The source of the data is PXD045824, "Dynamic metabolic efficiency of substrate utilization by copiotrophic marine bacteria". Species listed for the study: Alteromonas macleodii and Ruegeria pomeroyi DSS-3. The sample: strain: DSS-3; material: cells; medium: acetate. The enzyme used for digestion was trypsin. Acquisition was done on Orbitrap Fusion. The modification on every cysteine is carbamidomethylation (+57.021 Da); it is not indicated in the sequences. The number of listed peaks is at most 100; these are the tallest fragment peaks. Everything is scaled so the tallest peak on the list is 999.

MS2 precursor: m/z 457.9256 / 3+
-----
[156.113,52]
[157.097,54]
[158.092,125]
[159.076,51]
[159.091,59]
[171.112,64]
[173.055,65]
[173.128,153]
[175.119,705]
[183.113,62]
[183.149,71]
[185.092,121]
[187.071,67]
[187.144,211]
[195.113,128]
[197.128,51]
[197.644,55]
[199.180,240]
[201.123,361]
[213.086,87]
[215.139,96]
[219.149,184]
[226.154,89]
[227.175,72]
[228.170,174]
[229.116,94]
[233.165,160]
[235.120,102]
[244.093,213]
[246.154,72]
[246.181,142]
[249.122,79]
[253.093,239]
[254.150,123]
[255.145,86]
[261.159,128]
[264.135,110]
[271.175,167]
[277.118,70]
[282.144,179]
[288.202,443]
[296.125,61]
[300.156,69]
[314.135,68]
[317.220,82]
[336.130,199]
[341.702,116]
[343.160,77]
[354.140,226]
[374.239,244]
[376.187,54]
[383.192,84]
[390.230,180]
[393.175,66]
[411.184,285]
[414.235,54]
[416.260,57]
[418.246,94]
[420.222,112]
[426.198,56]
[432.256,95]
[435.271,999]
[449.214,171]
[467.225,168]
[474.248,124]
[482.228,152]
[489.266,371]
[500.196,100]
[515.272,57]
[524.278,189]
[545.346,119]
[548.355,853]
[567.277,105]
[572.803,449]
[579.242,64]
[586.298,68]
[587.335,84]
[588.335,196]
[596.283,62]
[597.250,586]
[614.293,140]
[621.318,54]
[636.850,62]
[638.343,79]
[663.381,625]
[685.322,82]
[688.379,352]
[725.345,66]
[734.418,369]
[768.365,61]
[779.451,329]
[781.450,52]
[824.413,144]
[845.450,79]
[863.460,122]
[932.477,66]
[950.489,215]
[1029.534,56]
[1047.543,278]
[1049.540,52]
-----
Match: VKPPSEADLFLR (confidence 0.99)
Formula: C63H102N16O18
Calculated monoisotopic mass: 1370.7558 Da
Matched intensity: 51%
Backbone bonds with an ion: 11 of 11
From protein: Bacterial type II/III secretion system protein (SPO3087, Q5LNW6)
Organism: Ruegeria pomeroyi
Stretches of unproven order: none
Peak labels:
435.271: y3
548.355: y4
175.119: y1
663.381: y5
597.250: int PPSEAD
572.803: y10++
288.202: y2
489.266: int DLFL
734.418: y6
411.184: int PPSE
1047.543: y9
950.489: y8
524.278: y9++
282.144: int PPS
228.170: b2
271.175: y2-NH3
824.413: b8
158.092: y1-NH3
863.460: y7
264.135: int PPS-H2O
500.196: int PSEAD
418.246: y3-NH3
638.343: b6
845.450: y7-H2O
246.154: b5-H2O++
300.156: int ADL
314.135: int PSE
932.477: y8-H2O
636.850: y11++
296.125: int PSE-H2O
515.272: y9-H2O++
1029.534: y9-H2O
376.187: int DLF
621.318: b6-NH3